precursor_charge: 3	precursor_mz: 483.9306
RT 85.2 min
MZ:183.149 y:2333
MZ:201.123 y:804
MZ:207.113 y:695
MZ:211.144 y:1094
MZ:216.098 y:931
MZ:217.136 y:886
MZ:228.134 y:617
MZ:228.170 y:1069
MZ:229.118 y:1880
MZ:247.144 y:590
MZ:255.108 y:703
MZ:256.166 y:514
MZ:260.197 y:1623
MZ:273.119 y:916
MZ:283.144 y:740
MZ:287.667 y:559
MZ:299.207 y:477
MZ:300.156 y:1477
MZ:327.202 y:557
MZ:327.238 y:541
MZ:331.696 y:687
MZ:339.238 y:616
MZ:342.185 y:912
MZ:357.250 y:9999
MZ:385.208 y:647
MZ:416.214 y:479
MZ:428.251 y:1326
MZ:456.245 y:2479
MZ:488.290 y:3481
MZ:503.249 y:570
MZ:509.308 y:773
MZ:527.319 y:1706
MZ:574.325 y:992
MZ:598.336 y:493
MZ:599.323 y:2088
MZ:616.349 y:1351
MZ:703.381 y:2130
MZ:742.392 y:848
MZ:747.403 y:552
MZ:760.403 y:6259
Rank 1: VKVEAYGSQMPLK
Confidence in the match: near certain, 99%
Formula: C65H108N16O19S; Share of listed intensity explained: 75%; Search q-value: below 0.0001; Protein match: Ribosome-recycling factor (frr, Q8KC49); Protein positions: 41-53; Precursor neutral mass: 1448.770 Da; Residues the ladder does not order: V1-K2, E4-A5, L12-K13
Fragment ions:
| m/z | ion |
|---|---|
| 260.197 | y2 +LK |
| 357.250 | y3 +P |
| 488.290 | y4 +M |
| 616.349 | y5 +Q |
| 703.381 | y6 +S |
| 760.403 | y7 +G |
| 228.170 | b2 +VK |
| 327.238 | b3 +V |
| 527.319 | b5 +EA |
| 747.403 | b7 +YG |
| 339.238 | y3-H2O |
| 599.323 | y5-NH3 |
| 742.392 | y7-H2O |
| 211.144 | b2-NH3 |
| 509.308 | b5-H2O |
| 201.123 | internal VE-CO |
| 216.098 | internal SQ |
| 229.118 | internal VE |
| 255.108 | internal GSQ-H2O |
| 273.119 | internal GSQ |
| 300.156 | internal VEA |
| 342.185 | internal MPL |
| 428.251 | internal KVEA |

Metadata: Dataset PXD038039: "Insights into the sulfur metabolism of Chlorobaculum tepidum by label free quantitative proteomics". The biological source of the sample is Chlorobaculum tepidum TLS. Sample conditions: material: whole cell lysate; time: 20 hours post incubation. Protein digestion was performed with trypsin. The method of fragmentation was HCD.